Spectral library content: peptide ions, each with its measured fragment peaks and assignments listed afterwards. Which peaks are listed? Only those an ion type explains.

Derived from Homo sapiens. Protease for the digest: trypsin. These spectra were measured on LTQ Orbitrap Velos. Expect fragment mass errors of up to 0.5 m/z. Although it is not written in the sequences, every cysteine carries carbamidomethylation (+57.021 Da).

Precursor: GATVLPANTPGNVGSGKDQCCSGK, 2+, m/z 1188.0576
mz=721.16 int=3 "y6-H2O"
mz=722.28 int=15 "y6-NH3"
mz=723.47 int=3 "y6-NH3 isotope"
mz=739.04 int=11 "y6"
mz=808.40 int=3 "b9-NH3"
mz=825.49 int=3 "b9"
mz=854.34 int=8 "y7"
mz=967.58 int=100 "y19^2+"
mz=1024.43 int=20 "y20^2+"
mz=1039.48 int=3 "y9"
mz=1124.19 int=20 "y22^2+"
mz=1165.38 int=15 "y11-H2O"
mz=1282.41 int=7 "y12"
mz=1396.62 int=5 "y13"
mz=1533.55 int=9 "y15-NH3"
mz=1550.57 int=39 "y15"
mz=1551.55 int=21 "y15 isotope"
mz=1636.59 int=19 "b18"
mz=1637.57 int=6 "b18 isotope"
mz=1651.50 int=12 "y16"
mz=1765.68 int=9 "y17"
mz=1766.61 int=4 "y17 isotope"
mz=1933.72 int=43 "y19"
mz=1934.65 int=36 "y19 isotope"
Confidence: very strong, 99%

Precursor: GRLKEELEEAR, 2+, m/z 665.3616
mz=246.14 int=41 "y2"
mz=375.27 int=14 "y3"
mz=455.29 int=10 "b4"
mz=584.32 int=14 "b5"
mz=585.34 int=4 "b5 isotope"
mz=617.45 int=25 "y5"
mz=618.27 int=5 "y5 isotope"
mz=656.43 int=25 "precursor-H2O^2+"
mz=657.11 int=65 "precursor-NH3^2+"
mz=713.37 int=20 "b6"
mz=714.30 int=6 "b6 isotope"
mz=728.33 int=8 "y6-H2O"
mz=746.28 int=20 "y6"
mz=747.30 int=6 "y6 isotope"
mz=798.47 int=6 "a7"
mz=826.34 int=8 "b7"
mz=875.36 int=14 "y7"
mz=876.34 int=6 "y7 isotope"
mz=955.44 int=34 "b8"
mz=956.45 int=10 "b8 isotope"
mz=1003.37 int=9 "y8"
mz=1056.51 int=9 "a9"
mz=1084.46 int=100 "b9"
mz=1085.55 int=43 "b9 isotope"
mz=1116.45 int=19 "y9"
mz=1117.46 int=7 "y9 isotope"
mz=1155.47 int=17 "b10"
mz=1156.54 int=6 "b10 isotope"
Confidence: very strong, 99%